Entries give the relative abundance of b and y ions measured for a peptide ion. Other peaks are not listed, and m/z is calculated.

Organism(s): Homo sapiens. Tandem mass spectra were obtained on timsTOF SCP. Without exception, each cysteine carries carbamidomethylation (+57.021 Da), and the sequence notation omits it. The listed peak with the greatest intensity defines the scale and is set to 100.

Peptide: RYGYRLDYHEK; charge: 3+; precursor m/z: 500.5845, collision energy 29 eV
276.155	50	y2
288.642	39	y4(2+)
320.172	41	b2
348.682	40	b5(2+)
377.193	21	b3
413.214	19	y3
462.738	100	b7(2+)
540.257	36	b4
544.270	46	b8(2+)
576.278	10	y4
590.791	17	y9(2+)
612.799	98	b9(2+)
677.320	43	b10(2+)
691.305	22	y5
696.358	24	b5
804.389	23	y6
924.469	13	b7
1087.532	12	b8

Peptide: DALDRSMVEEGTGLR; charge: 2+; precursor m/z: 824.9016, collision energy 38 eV
415.182	100	b4
503.294	48	y5
571.283	70	b5
658.315	47	b6
761.379	28	y7
888.424	57	b8
1078.520	20	y10
1146.510	53	b10

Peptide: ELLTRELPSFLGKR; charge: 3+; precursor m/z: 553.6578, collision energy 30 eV
360.235	93	y3
402.740	100	y7(2+)
473.319	36	y4
620.388	49	y5
707.420	46	y6
708.920	41	y12(2+)
742.409	87	b6
804.473	36	y7

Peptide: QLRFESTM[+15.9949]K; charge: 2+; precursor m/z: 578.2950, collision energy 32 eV
294.148	69	y2
395.196	76	y3
398.251	100	b3
482.228	43	y4
545.319	37	b4
611.271	70	y5
674.362	79	b5
758.339	86	y6
761.394	60	b6
862.442	96	b7
1009.477	79	b8

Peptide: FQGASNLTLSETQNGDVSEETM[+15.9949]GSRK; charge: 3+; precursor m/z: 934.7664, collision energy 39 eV
276.134	47	b2
333.156	100	b3
404.193	49	b4
605.268	31	b6
656.296	33	y12(2+)
695.350	51	y6
718.352	47	b7
777.347	56	y14(2+)
819.400	52	b8
827.870	13	y15(2+)
892.392	33	y16(2+)
932.484	43	b9
935.908	47	y17(2+)
992.450	69	y18(2+)
1042.974	43	y19(2+)
1148.558	55	b11
1235.572	40	y23(2+)
1264.083	67	y24(2+)

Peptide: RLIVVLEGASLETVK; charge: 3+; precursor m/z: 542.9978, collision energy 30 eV
347.229	35	y3
383.277	36	b3
476.271	25	y4
482.345	50	b4
581.413	88	b5
589.356	28	y5
676.388	39	y6
694.497	100	b6
747.425	26	y7
804.446	31	y8
823.540	29	b7
880.561	51	b8
933.489	21	y9

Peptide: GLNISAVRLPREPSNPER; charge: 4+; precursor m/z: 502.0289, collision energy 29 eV
285.156	49	b3
401.214	58	y3
485.272	66	b5
515.257	74	y4
541.273	82	y9(2+)
597.815	44	y10(2+)
653.883	100	b12(2+)
699.342	62	y6
828.385	68	y7
974.540	7	y17(2+)